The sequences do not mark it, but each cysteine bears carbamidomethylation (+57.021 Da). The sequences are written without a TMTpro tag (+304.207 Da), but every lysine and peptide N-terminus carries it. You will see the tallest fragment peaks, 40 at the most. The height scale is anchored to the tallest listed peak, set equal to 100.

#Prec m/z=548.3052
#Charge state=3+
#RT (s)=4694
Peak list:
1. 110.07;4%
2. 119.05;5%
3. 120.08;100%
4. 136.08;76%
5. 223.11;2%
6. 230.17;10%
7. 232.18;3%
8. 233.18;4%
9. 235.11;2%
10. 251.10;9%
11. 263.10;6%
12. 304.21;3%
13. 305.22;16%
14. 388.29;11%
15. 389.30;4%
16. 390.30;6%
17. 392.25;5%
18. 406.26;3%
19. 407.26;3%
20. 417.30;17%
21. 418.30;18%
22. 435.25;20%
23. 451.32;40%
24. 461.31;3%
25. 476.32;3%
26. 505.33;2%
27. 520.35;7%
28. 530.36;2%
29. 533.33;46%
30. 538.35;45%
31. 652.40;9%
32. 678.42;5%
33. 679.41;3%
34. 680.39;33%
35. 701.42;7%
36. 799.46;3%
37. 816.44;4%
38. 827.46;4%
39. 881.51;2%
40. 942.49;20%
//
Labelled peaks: 451.32 [y(1)], 538.35 [y(2)], 701.42 [y(3)], 816.44 [y(4)], 418.30 [b(1)], 533.33 [b(2)], 680.39 [b(3)], 827.46 [b(4)], 942.49 [b(5)], 520.35 [y(2)-H2O], 390.30 [a(1)], 505.33 [a(2)], 652.40 [a(3)], 799.46 [a(4)], 223.11 [YS-CO internal], 235.11 [DF-CO internal], 251.10 [YS internal], 263.10 [DF internal], 120.08 [imm F], 136.08 [imm Y], 305.22 [whole tag]
Matches: {"IDFFDYSK": "99%"}
Calculated mass: 1641.8900 Da
Share of listed intensity explained: 81%
Cleavages seen: 7 of 7
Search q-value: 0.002
Protein match: E3 ubiquitin-protein ligase RNF216 (RNF216, Q9NWF9)
Protein positions: 355-362
Precursor neutral mass: 1641.894 Da
Order not shown by the fragments: none

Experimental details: The sample comes from Homo sapiens. Sample conditions: material: cells. The digesting enzyme was trypsin. MS/MS fragmentation: HCD.